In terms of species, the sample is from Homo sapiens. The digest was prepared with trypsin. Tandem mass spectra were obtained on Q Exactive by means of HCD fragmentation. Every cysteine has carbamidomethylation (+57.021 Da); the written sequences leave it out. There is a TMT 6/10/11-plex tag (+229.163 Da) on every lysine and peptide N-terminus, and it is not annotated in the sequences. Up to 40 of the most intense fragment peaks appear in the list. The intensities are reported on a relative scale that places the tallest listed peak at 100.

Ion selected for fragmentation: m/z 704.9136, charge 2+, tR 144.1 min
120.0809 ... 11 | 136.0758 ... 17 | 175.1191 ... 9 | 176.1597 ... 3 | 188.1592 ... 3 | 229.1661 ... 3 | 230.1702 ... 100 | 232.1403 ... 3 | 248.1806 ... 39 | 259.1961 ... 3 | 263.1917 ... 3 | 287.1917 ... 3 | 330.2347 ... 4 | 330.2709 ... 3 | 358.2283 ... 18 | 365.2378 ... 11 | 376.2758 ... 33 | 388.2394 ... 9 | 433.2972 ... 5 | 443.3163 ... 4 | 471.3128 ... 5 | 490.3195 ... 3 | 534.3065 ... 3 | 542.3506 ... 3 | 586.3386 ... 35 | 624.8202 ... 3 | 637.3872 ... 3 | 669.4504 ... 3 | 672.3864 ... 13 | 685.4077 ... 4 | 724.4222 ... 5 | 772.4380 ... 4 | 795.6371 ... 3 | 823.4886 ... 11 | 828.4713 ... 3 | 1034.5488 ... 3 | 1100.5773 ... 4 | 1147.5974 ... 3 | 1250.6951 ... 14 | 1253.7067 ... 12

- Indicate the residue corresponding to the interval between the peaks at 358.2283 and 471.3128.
  The spacing comes out at 113.0845. That corresponds to leucine or isoleucine (L/I), residue mass 113.0841.

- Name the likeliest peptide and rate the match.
  - GALDVSFNK 99%

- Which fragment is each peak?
  intact tag at 230.1702, b4 at 586.3386, y1 at 376.2758, b2 at 358.2283, y5 at 823.4886, imm(F) at 120.0809, b3 at 471.3128, y4 at 724.4222, a2 at 330.2347, b6 at 772.4380, b5 at 685.4077, a3 at 443.3163, y2 at 490.3195, a1 at 259.1961, b1 at 287.1917, y3 at 637.3872

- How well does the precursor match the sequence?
  Taking 704.9137 as the calculated m/z, the error equals -0.1 ppm.

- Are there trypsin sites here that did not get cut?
  No.

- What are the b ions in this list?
  b1, b2, b3, b4, b5 and b6.

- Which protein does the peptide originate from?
  COP9 signalosome complex subunit 8 (COPS8, Q99627), residues 170 to 178.